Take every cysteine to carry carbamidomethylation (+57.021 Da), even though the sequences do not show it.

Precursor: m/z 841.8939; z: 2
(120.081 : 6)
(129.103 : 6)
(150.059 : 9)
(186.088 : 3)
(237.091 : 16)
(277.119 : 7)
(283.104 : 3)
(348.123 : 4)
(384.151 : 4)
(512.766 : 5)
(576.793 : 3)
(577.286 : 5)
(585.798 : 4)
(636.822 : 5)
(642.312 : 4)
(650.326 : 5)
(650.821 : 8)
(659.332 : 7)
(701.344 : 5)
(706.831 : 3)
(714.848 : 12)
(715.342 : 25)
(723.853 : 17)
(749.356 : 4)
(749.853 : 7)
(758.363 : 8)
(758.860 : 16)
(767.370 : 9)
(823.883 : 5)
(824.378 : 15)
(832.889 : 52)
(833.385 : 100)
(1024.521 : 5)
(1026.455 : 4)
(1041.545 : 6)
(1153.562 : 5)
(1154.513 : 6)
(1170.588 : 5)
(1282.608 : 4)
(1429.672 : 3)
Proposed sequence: QGNTKQRIDEFESM (confidence 0.99)
Mods: none
Chemical formula: C69H111N21O26S
Calculated mass: 1681.7730 Da
Precursor mass error: +0.2 ppm
Matched intensity: 90%
Bond coverage: 9 of 13
From protein: Moesin (MSN, P26038)
Position in protein: 564-577
Residues whose order the peaks leave open: Q1-G2, N3-T4, R7-D9
Fragment assignments: {"y1+": 150.059, "y2+": 237.091, "y8+": 1026.455, "y9+": 1154.513, "y10+": 1282.608, "y12++": 749.356, "b2+": 186.088, "b9+": 1041.545, "b10+": 1170.588, "b10++": 585.798, "b11++": 659.332, "b12++": 723.853, "b13++": 767.370, "y3-H2O+": 348.123, "b3-NH3+": 283.104, "b4-NH3+": 384.151, "b9-NH3+": 1024.521, "b9-NH3++": 512.766, "b10-NH3+": 1153.562, "b10-H2O++": 576.793, "b10-NH3++": 577.286, "b11-H2O++": 650.326, "b11-NH3++": 650.821, "b12-NH3+": 1429.672, "b12-H2O++": 714.848, "b12-NH3++": 715.342, "b13-H2O++": 758.363, "b13-NH3++": 758.860, "parent-H2O++": 832.889, "parent-NH3++": 833.385, "EF internal": 277.119, "immonium F": 120.081, "y12++ 13C": 749.853}

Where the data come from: Sample source (organism): Homo sapiens. Sample conditions: strain: K562; material: cytoplasmic fraction; extract: total protein; method: nanoLC-MS/MS Q Exactive Plus, data-dependent. The peptide ions were fragmented by HCD.